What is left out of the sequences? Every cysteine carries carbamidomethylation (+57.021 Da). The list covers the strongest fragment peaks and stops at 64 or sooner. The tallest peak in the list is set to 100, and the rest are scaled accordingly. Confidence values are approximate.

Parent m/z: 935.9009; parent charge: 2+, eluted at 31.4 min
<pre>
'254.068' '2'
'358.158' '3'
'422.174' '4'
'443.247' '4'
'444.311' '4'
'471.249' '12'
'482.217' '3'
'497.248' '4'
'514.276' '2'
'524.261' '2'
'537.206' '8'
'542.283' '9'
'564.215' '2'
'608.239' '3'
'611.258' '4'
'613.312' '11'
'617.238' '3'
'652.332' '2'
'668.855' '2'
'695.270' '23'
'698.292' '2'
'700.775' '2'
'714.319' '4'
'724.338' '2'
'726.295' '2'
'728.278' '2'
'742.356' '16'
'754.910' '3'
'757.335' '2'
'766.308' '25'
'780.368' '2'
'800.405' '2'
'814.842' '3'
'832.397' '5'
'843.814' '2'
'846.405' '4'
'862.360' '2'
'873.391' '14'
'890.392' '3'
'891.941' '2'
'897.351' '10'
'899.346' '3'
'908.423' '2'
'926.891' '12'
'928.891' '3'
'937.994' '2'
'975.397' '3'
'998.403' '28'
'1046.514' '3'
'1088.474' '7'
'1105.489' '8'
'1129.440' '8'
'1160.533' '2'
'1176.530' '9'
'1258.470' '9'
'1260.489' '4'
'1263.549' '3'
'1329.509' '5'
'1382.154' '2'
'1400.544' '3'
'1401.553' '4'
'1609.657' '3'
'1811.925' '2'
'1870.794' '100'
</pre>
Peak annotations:
358.158	b3
422.174	y3
443.247	a4
471.249	b4
524.261	b5-H2O
537.206	y4
542.283	b5
608.239	y5
613.312	b6
695.270	y6
700.775	y13^2+
724.338	b7-H2O
742.356	b7
757.335	y14^2+
766.308	y7
814.842	y15^2+
873.391	b8
897.351	y8
926.891	prec-H2O^2+
998.403	y9
1105.489	b10
1129.440	y10
1176.530	b11
1258.470	y11
1263.549	b12
1329.509	y12
1400.544	y13
1401.553	y13 iso1
1609.657	b15
1870.794	prec
What it could be:
#1 LEDIAAEMTMASADCSR 99%
Monoisotopic mass: 1869.7907 Da
Backbone bonds with an ion: 14 of 16
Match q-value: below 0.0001
Protein: K Homology domain-containing protein (PDIGIT_LOCUS5230, A0A9W4XKT4)
Taxon: Periconia digitata
Order not fixed by the main ion series: L1-E2, S16-R17

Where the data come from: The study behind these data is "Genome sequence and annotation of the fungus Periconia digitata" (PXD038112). The sample was prepared from Periconia digitata. The sample was digested using trypsin. Spectra from timsTOF Pro.